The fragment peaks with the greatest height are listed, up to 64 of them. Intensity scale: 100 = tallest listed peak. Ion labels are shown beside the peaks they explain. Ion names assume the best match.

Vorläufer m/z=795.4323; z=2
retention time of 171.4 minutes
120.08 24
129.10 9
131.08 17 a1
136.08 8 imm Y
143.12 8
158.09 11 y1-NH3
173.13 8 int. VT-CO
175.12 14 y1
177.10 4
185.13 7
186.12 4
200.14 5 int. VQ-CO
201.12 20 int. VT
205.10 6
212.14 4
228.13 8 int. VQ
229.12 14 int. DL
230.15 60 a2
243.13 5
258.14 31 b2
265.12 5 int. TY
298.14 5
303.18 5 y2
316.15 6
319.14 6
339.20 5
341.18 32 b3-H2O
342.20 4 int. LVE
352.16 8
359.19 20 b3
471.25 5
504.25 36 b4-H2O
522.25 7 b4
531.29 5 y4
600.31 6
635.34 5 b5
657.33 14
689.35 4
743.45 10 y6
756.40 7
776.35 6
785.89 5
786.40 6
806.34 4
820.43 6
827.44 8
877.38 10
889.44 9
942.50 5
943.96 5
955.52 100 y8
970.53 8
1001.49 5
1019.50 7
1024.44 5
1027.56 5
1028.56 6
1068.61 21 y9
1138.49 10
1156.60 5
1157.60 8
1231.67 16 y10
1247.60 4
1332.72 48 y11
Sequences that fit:
- (+57.02)-TVTYLPDLVEVQR (tentative)

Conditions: The digest was prepared with trypsin. For these measurements the instrument was Q Exactive and fragmentation was done by HCD.